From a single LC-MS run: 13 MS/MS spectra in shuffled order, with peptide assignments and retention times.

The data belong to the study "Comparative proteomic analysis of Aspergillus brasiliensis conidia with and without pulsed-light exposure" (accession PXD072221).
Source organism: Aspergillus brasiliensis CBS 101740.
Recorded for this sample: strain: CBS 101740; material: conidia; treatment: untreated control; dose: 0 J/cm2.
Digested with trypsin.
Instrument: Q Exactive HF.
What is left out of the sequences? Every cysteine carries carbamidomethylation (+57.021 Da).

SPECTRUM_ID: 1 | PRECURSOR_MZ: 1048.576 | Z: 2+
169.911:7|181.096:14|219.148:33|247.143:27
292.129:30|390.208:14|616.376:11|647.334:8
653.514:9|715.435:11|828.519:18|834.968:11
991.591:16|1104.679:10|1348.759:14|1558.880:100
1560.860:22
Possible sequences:
1. FVYQPLDELYIVLITNR [near certain]
Matched peaks: 219.148 a(2)+, 247.143 b(2)+, 292.129 internal-YQ, 390.208 y(3)+, 616.376 y(5)+, 715.435 y(6)+, 828.519 y(7)+, 834.968 y(14)-H2O++, 991.591 y(8)+, 1104.679 y(9)+, 1348.759 y(11)+, 1558.880 y(13)+
RT: 88.8 min

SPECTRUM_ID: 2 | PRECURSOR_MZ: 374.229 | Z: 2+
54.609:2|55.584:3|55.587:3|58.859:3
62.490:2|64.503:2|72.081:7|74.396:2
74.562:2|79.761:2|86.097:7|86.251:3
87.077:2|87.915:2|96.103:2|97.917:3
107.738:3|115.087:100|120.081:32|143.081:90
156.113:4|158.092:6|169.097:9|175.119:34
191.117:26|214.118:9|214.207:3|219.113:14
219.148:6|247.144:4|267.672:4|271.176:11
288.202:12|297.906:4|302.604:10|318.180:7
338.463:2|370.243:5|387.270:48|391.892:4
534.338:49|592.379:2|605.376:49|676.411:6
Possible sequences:
1. AAAFVLR [near certain]
Matched peaks: 72.081 immonium V, 86.097 immonium L/I, 115.087 a(2)+, 120.081 immonium F, 143.081 b(2)+, 158.092 y(1)-NH3+, 175.119 y(1)+, 191.117 internal-AF-CO, 214.118 b(3)+, 219.113 internal-AF, 219.148 internal-FV-CO, 247.144 internal-FV, 267.672 y(4)++, 271.176 y(2)-NH3+, 288.202 y(2)+, 318.180 internal-AFV, 370.243 y(3)-NH3+, 387.270 y(3)+, 534.338 y(4)+, 605.376 y(5)+, 676.411 y(6)+
RT: 33.7 min

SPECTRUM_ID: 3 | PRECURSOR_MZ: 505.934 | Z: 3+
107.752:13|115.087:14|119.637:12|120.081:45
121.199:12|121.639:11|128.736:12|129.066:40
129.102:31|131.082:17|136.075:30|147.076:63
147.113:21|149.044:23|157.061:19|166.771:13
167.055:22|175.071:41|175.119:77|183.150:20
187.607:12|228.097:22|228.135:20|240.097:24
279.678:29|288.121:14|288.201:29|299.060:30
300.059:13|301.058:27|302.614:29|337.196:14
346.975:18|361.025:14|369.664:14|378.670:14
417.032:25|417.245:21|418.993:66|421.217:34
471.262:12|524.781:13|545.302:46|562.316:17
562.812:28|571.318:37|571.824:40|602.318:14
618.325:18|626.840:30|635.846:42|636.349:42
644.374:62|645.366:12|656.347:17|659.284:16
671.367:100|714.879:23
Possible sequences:
1. SSAEQLNLDNLRR [near certain]
Matched peaks: 147.076 a(2)+, 157.061 b(2)-H2O+, 175.071 b(2)+, 175.119 y(1)+, 228.097 b(3)-H2O+, 279.678 y(4)++, 288.121 internal-SAE, 337.196 y(5)++, 562.316 y(9)-H2O++, 562.812 y(9)-NH3++, 571.318 y(9)++, 571.824 y(9)++ 13C, 626.840 y(10)-H2O++, 635.846 y(10)++, 636.349 y(10)++ 13C, 656.347 y(5)-NH3+, 671.367 y(11)++, 714.879 y(12)++
RT: 34.8 min

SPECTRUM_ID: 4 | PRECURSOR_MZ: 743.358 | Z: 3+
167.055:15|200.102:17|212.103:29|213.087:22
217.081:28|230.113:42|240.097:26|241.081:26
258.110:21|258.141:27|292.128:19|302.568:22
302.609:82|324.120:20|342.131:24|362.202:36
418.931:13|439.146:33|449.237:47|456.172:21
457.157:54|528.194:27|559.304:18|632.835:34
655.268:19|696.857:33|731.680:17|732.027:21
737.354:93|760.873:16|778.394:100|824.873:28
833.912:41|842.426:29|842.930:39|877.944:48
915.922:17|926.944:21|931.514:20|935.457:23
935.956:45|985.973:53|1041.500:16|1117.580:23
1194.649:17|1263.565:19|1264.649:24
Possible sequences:
1. QETDAQYQFADRVNISSQK [near certain]
Matched peaks: 200.102 internal-AQ, 217.081 internal-TD, 230.113 a(2)+, 240.097 b(2)-H2O+, 241.081 b(2)-NH3+, 258.110 b(2)+, 258.141 y(2)-NH3+, 292.128 internal-QY, 342.131 b(3)-NH3+, 362.202 y(3)+, 449.237 y(4)+, 456.172 b(4)-H2O+, 457.157 b(4)-NH3+, 528.194 b(5)-NH3+, 559.304 y(10)++, 632.835 y(11)++, 655.268 b(6)-H2O+, 696.857 y(12)++, 737.354 precursor-H2O+++, 778.394 y(13)++, 824.873 b(14)-H2O++, 833.912 y(14)-NH3++, 842.426 y(14)++, 842.930 y(14)++ 13C, 877.944 y(15)++, 926.944 y(16)-NH3++, 931.514 y(8)+, 935.457 y(16)++, 935.956 y(16)++ 13C, 985.973 y(17)++, 1041.500 b(18)++, 1117.580 y(10)+, 1264.649 y(11)+
RT: 39.9 min

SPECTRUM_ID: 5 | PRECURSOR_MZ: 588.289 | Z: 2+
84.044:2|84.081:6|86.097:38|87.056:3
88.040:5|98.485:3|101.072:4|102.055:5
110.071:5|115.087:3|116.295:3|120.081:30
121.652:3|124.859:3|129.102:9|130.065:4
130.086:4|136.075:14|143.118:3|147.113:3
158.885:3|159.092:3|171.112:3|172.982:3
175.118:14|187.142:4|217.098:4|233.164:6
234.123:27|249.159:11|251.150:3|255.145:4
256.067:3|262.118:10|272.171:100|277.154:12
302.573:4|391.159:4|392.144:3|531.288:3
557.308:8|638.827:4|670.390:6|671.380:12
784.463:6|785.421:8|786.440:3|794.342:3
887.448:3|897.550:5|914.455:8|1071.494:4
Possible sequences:
1. NFEDLGLDPR [near certain]
Matched peaks: 84.044 immonium E-H2O, 86.097 immonium L/I, 87.056 a(1)+, 88.040 immonium D, 102.055 immonium E, 120.081 immonium F, 143.118 internal-LG-CO, 171.112 internal-LG, 175.118 y(1)+, 234.123 a(2)+, 255.145 y(2)-NH3+, 262.118 b(2)+, 272.171 y(2)+, 391.159 b(3)+, 392.144 internal-FED, 557.308 y(5)+, 670.390 y(6)+, 785.421 y(7)+, 914.455 y(8)+
RT: 55.8 min

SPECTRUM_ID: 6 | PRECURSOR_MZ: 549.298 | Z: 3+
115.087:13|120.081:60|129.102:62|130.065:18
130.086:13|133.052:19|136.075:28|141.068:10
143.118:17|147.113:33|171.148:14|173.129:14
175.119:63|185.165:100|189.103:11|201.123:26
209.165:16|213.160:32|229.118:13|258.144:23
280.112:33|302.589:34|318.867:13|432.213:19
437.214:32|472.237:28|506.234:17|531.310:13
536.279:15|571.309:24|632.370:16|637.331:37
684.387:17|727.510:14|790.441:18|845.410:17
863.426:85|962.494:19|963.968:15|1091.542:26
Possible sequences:
1. LVVDKEVPETVFDR [near certain]
Matched peaks: 120.081 immonium F, 173.129 internal-TV-CO, 175.119 y(1)+, 185.165 a(2)+, 201.123 internal-TV, 213.160 b(2)+, 229.118 internal-EV, 258.144 internal-KE, 432.213 y(7)++, 437.214 y(3)+, 472.237 internal-VDKE, 536.279 y(4)+, 637.331 y(5)+, 684.387 b(6)+, 845.410 y(7)-H2O+, 863.426 y(7)+, 962.494 y(8)+, 1091.542 y(9)+
RT: 49.3 min

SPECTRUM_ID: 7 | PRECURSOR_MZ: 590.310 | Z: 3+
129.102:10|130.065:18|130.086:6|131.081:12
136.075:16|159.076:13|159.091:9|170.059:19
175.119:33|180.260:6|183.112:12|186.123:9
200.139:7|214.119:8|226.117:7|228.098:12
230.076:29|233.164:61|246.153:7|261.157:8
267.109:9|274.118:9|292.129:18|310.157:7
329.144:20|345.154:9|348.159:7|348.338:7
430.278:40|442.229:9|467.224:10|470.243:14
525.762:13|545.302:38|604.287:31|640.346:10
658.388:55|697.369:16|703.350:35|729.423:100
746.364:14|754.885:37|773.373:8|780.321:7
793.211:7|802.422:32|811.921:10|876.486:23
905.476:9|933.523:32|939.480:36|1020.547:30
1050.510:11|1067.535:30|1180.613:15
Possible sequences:
1. FLDNVIQHVVHYER [near certain]
Matched peaks: 136.075 immonium Y, 175.119 y(1)+, 233.164 a(2)+, 261.157 b(2)+, 329.144 internal-DNV, 442.229 internal-LDNV, 467.224 y(3)+, 470.243 y(7)++, 525.762 y(8)-NH3++, 604.287 y(4)+, 640.346 y(10)++, 697.369 y(11)++, 703.350 y(5)+, 746.364 y(12)-NH3++, 754.885 y(12)++, 802.422 y(6)+, 939.480 y(7)+, 1050.510 y(8)-NH3+, 1067.535 y(8)+, 1180.613 y(9)+
RT: 56.9 min

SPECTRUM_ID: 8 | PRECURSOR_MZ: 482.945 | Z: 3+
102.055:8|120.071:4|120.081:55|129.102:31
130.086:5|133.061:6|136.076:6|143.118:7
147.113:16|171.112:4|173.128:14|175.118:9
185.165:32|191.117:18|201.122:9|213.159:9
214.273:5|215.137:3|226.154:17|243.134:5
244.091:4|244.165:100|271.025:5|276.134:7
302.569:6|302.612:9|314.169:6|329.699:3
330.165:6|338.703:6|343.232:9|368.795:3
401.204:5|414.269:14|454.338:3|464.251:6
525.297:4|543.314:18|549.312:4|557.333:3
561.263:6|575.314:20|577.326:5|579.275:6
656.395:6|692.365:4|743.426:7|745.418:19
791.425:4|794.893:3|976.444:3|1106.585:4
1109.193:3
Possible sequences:
1. VIKDTFSLEAVPK [near certain]
Matched peaks: 102.055 immonium E, 120.081 immonium F, 129.102 y(1)-H2O+, 130.086 y(1)-NH3+, 143.118 internal-AV-CO, 147.113 y(1)+, 171.112 internal-AV, 173.128 internal-SL-CO, 185.165 a(2)+, 201.122 internal-SL, 213.159 b(2)+, 215.137 internal-LE-CO, 226.154 y(2)-H2O+, 243.134 internal-LE, 244.165 y(2)+, 314.169 internal-LEA, 330.165 internal-SLE, 343.232 y(3)+, 401.204 internal-SLEA, 414.269 y(4)+, 525.297 y(5)-H2O+, 543.314 y(5)+, 557.333 b(5)+, 656.395 y(6)+, 743.426 y(7)+, 791.425 b(7)+
RT: 44.6 min

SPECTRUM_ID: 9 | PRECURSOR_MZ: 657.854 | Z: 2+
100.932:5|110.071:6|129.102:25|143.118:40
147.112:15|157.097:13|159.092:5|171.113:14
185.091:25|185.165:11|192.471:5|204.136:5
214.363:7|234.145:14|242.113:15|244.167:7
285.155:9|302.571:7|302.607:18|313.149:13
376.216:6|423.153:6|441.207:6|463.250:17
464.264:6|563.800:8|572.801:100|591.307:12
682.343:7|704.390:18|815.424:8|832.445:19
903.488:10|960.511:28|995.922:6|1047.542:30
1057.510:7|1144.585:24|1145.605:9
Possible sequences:
1. AVPSGAQLQSAASK [near certain]
Matched peaks: 129.102 y(1)-H2O+, 143.118 a(2)+, 147.112 y(1)+, 157.097 internal-PS-CO, 171.113 b(2)+, 185.091 internal-PS, 234.145 y(2)+, 242.113 internal-PSG, 313.149 internal-PSGA, 376.216 y(4)+, 441.207 internal-PSGAQ, 463.250 y(5)+, 563.800 y(12)-H2O++, 572.801 y(12)++, 591.307 y(6)+, 704.390 y(7)+, 815.424 y(8)-NH3+, 832.445 y(8)+, 903.488 y(9)+, 960.511 y(10)+, 1047.542 y(11)+, 1144.585 y(12)+
RT: 23.2 min

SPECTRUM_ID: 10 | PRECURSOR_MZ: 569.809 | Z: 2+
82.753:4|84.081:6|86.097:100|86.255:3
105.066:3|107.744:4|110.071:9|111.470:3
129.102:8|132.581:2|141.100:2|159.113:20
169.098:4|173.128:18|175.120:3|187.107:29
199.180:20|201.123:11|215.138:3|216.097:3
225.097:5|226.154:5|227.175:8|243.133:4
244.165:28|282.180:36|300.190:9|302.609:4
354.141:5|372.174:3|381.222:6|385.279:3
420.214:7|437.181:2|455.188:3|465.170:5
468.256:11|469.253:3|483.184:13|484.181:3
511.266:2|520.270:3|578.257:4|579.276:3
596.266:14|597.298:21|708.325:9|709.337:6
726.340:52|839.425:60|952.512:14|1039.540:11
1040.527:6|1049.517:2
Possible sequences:
1. VSIIEESHPK [near certain]
Matched peaks: 84.081 immonium K-NH3, 86.097 immonium L/I, 110.071 immonium H, 129.102 y(1)-H2O+, 159.113 a(2)+, 169.098 b(2)-H2O+, 173.128 internal-SI-CO, 187.107 b(2)+, 199.180 internal-II-CO, 201.123 internal-SI, 215.138 internal-IE-CO, 225.097 internal-SH, 226.154 y(2)-H2O+, 227.175 internal-II, 243.133 internal-IE, 244.165 y(2)+, 282.180 b(3)-H2O+, 300.190 b(3)+, 354.141 internal-ESH, 372.174 internal-IEE, 381.222 y(3)+, 420.214 y(7)++, 468.256 y(4)+, 483.184 internal-EESH, 511.266 y(9)-H2O++, 520.270 y(9)++, 597.298 y(5)+, 708.325 y(6)-H2O+, 726.340 y(6)+, 839.425 y(7)+, 952.512 y(8)+, 1039.540 y(9)+
RT: 16.8 min

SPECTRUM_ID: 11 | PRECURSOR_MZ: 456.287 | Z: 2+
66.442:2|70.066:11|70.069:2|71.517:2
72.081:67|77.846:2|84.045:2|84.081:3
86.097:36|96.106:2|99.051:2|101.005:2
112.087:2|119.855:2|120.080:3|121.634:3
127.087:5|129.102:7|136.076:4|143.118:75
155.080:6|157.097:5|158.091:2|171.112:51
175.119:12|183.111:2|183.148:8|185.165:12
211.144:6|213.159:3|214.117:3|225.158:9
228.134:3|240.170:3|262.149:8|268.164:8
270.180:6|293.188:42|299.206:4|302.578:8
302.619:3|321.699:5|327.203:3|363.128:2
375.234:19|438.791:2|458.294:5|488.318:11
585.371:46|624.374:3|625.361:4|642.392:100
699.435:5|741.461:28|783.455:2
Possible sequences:
1. GLVGPIISR [near certain]
Matched peaks: 70.066 immonium P, 72.081 immonium V, 86.097 immonium L/I, 112.087 immonium R-NH3, 127.087 internal-GP-CO, 129.102 internal-VG-CO, 143.118 a(2)+, 155.080 internal-GP, 157.097 internal-VG, 158.091 y(1)-NH3+, 171.112 b(2)+, 175.119 y(1)+, 183.148 internal-PI-CO, 185.165 internal-LV-CO, 211.144 internal-PI, 213.159 internal-LV, 262.149 y(2)+, 268.164 internal-GPI, 270.180 b(3)+, 293.188 y(5)++, 299.206 a(4)+, 321.699 y(6)++, 327.203 b(4)+, 375.234 y(3)+, 488.318 y(4)+, 585.371 y(5)+, 624.374 y(6)-H2O+, 625.361 y(6)-NH3+, 642.392 y(6)+, 741.461 y(7)+
RT: 43.2 min

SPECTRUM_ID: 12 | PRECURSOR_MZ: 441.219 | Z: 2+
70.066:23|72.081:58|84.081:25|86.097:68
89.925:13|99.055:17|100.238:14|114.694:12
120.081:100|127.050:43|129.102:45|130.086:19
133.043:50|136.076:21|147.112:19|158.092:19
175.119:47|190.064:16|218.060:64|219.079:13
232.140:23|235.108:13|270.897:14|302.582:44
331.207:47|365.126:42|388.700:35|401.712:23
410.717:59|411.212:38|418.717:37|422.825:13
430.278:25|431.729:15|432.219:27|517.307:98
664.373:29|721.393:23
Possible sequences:
1. CGFSVVGR [near certain]
Matched peaks: 72.081 immonium V, 120.081 immonium F, 133.043 a(1)+, 158.092 y(1)-NH3+, 175.119 y(1)+, 190.064 a(2)+, 218.060 b(2)+, 232.140 y(2)+, 235.108 internal-FS, 331.207 y(3)+, 365.126 b(3)+, 430.278 y(4)+, 432.219 precursor-H2O++, 517.307 y(5)+, 664.373 y(6)+, 721.393 y(7)+
RT: 30.1 min

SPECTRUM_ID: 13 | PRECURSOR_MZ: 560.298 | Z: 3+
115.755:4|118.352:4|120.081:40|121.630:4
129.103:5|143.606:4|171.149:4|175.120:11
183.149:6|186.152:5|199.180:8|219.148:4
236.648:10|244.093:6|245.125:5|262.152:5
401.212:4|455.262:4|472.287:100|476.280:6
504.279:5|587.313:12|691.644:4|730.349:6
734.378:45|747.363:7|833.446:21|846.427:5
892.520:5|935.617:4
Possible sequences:
1. FGSVLENVVFDPISR [near certain]
Matched peaks: 120.081 immonium F, 175.120 y(1)+, 236.648 y(4)++, 244.093 internal-EN, 245.125 y(2)-NH3+, 262.152 y(2)+, 455.262 y(4)-NH3+, 472.287 y(4)+, 504.279 b(5)+, 587.313 y(5)+, 730.349 b(7)-NH3+, 734.378 y(6)+, 747.363 b(7)+, 833.446 y(7)+, 846.427 b(8)+
RT: 81.5 min